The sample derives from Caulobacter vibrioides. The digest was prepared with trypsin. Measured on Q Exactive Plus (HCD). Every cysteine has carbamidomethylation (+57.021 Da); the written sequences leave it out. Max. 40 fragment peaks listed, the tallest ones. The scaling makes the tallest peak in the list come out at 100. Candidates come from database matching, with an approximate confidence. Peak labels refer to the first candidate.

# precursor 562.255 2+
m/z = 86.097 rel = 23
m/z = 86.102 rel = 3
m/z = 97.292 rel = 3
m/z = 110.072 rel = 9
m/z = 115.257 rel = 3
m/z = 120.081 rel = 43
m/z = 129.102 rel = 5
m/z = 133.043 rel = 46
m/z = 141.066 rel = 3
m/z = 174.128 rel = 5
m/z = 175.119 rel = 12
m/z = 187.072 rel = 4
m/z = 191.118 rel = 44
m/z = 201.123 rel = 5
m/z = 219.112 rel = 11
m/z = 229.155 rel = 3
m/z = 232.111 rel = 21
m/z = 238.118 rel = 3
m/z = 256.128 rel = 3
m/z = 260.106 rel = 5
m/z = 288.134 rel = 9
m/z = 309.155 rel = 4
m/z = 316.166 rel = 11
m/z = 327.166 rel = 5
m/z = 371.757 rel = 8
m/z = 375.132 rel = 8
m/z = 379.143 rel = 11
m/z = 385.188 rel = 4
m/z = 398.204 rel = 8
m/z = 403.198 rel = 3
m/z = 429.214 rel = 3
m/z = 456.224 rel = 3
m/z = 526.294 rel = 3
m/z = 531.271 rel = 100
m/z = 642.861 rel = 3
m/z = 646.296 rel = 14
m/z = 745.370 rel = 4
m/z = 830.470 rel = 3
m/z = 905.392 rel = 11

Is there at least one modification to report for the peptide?
Modifications to report: none.

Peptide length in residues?
The peptide has 10 residues.

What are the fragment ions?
{"175.119": "y1+", "531.271": "y5+", "646.296": "y6+", "745.370": "y7+", "905.392": "y8+", "219.112": "b2+", "379.143": "b3+", "191.118": "a2+", "232.111": "int CV-CO", "260.106": "int CV", "375.132": "int CVD", "120.081": "F immonium", "133.043": "C(cam) immonium"}

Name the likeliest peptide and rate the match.
AFCVDPGAMR
How sure: 99%

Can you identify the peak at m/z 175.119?
Identity of m/z 175.119: y1+ - the last residue (R), charge 1+.